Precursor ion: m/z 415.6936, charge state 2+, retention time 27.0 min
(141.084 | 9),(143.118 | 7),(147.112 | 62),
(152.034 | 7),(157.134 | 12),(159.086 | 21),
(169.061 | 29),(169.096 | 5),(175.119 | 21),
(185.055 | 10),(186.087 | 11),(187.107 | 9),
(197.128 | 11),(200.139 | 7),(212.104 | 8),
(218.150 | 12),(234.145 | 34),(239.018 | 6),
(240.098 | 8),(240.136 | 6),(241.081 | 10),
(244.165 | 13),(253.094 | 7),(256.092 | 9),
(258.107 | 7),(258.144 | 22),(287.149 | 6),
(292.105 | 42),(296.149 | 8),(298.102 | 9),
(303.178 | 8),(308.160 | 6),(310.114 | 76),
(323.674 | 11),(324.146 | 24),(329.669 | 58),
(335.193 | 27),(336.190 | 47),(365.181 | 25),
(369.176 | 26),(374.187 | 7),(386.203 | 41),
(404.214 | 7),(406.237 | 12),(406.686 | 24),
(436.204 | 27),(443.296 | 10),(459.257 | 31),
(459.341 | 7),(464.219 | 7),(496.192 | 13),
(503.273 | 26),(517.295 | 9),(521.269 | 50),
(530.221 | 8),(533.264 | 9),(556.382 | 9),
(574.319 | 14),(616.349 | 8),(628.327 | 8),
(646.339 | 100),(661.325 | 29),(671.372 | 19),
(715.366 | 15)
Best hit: GDHWTSK
Chance of being right: 0.95
Modified residues: none
Elemental formula: C36H51N11O12
Monoisotopic mass: 829.3719 Da
Explained intensity: 31%
Bonds covered: 5 of 6
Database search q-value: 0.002
What each peak is:
(141.084 | 9) unknown,(143.118 | 7) unknown,(147.112 | 62) y1,
(152.034 | 7) unknown,(157.134 | 12) unknown,(159.086 | 21) unknown,
(169.061 | 29) unknown,(169.096 | 5) unknown,(175.119 | 21) unknown,
(185.055 | 10) unknown,(186.087 | 11) unknown,(187.107 | 9) unknown,
(197.128 | 11) unknown,(200.139 | 7) unknown,(212.104 | 8) unknown,
(218.150 | 12) unknown,(234.145 | 34) y2,(239.018 | 6) unknown,
(240.098 | 8) unknown,(240.136 | 6) unknown,(241.081 | 10) unknown,
(244.165 | 13) unknown,(253.094 | 7) unknown,(256.092 | 9) unknown,
(258.107 | 7) unknown,(258.144 | 22) unknown,(287.149 | 6) unknown,
(292.105 | 42) b3-H2O,(296.149 | 8) unknown,(298.102 | 9) unknown,
(303.178 | 8) unknown,(308.160 | 6) unknown,(310.114 | 76) b3,
(323.674 | 11) unknown,(324.146 | 24) unknown,(329.669 | 58) y5^2,
(335.193 | 27) y3,(336.190 | 47) unknown,(365.181 | 25) unknown,
(369.176 | 26) unknown,(374.187 | 7) unknown,(386.203 | 41) unknown,
(404.214 | 7) unknown,(406.237 | 12) unknown,(406.686 | 24) p-H2O^2,
(436.204 | 27) unknown,(443.296 | 10) unknown,(459.257 | 31) unknown,
(459.341 | 7) unknown,(464.219 | 7) unknown,(496.192 | 13) b4,
(503.273 | 26) unknown,(517.295 | 9) unknown,(521.269 | 50) y4,
(530.221 | 8) unknown,(533.264 | 9) unknown,(556.382 | 9) unknown,
(574.319 | 14) unknown,(616.349 | 8) unknown,(628.327 | 8) unknown,
(646.339 | 100) unknown,(661.325 | 29) unknown,(671.372 | 19) unknown,
(715.366 | 15) unknown

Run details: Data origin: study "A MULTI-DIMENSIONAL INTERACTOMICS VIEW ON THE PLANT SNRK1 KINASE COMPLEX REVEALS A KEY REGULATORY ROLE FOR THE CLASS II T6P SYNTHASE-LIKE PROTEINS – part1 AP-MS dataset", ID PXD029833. Derived from Arabidopsis thaliana. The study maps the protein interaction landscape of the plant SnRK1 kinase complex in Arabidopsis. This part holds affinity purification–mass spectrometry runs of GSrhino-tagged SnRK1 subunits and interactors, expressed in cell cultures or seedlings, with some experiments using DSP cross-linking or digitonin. Cleavage enzyme: trypsin.